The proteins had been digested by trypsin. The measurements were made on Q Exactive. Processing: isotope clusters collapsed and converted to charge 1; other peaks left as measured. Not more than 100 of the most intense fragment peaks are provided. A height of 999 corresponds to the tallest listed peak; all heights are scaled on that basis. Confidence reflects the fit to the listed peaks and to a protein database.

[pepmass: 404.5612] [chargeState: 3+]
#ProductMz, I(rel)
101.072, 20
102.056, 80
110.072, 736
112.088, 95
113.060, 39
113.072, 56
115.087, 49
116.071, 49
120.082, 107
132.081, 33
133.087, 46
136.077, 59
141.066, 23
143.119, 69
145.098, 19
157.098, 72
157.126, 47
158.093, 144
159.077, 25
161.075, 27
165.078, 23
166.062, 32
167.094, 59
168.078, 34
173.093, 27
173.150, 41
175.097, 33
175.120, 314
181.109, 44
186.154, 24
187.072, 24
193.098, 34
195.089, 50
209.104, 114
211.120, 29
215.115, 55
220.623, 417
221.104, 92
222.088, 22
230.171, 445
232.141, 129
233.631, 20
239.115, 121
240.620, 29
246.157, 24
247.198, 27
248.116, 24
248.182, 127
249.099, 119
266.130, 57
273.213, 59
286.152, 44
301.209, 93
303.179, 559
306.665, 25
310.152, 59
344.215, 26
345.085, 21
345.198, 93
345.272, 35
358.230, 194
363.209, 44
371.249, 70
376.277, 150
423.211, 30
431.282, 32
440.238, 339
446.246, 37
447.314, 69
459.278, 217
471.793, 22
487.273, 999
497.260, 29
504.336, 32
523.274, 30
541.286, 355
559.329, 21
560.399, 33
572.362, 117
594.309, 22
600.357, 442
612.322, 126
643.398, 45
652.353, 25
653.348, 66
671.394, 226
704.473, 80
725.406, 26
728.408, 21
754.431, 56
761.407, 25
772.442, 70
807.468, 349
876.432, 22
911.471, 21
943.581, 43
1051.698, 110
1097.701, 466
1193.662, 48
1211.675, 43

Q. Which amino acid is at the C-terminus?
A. Arginine, symbol R.

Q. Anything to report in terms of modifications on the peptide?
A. Yes. Modification entry: a TMT 6/10/11-plex tag on the N-terminus.

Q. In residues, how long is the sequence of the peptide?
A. The peptide is 10 residues long.

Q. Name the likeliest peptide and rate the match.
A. (tmt)-AGELATHAGR [99%]

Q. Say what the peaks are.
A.
102.06 → immonium E
110.07 → immonium H
112.09 → immonium R-NH3
145.10 → internal-AT-CO
158.09 → y1-NH3
159.08 → internal-GE-CO
173.09 → internal-AT
175.12 → y1
181.11 → internal-HA-CO
187.07 → internal-GE
209.10 → internal-HA
211.12 → internal-TH-CO
215.12 → y2-NH3
220.62 → y4++
221.10 → internal-TH-H2O
230.17 → intact tag
232.14 → y2
239.12 → internal-TH
273.21 → a1
286.15 → y3-NH3
301.21 → b1
303.18 → y3
306.67 → y6++
310.15 → internal-ATH
358.23 → b2
363.21 → y7++
423.21 → y4-NH3
440.24 → y4
446.25 → b7-H2O++
459.28 → a3
487.27 → b3
523.27 → y5-H2O
541.29 → y5
572.36 → a4
594.31 → y6-H2O
600.36 → b4
612.32 → y6
643.40 → a5
671.39 → b5
725.41 → y7
754.43 → b6-H2O
772.44 → b6
911.47 → y9
1211.68 → precursor